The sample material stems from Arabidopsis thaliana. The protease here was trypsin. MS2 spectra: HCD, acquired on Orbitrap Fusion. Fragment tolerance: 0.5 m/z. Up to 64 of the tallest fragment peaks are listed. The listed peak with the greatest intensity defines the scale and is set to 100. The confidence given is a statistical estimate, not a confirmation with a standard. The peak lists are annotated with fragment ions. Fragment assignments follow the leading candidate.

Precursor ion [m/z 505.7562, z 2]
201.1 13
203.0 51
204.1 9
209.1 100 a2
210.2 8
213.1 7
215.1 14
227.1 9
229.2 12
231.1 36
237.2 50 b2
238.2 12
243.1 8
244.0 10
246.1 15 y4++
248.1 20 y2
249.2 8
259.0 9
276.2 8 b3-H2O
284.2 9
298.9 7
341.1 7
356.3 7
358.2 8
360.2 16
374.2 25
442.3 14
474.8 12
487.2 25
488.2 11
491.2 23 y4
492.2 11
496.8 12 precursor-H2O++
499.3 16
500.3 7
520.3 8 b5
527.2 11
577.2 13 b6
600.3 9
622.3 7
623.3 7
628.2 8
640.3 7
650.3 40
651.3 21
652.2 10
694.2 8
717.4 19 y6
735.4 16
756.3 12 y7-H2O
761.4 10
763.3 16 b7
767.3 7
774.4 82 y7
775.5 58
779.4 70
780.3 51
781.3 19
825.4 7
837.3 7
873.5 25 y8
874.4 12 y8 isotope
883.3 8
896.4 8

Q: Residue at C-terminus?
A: Lysine, written K.

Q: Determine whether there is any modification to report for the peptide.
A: No modifications to list.

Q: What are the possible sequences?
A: HVGPEGWTK - confident

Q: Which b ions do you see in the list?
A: b2, b5, b6 and b7.

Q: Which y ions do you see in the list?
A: y2, y4, y6, y7 and y8.

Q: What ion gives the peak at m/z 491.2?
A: Ion y4 is the peak at m/z 491.2: the last 4 residues (GWTK), charge 1+.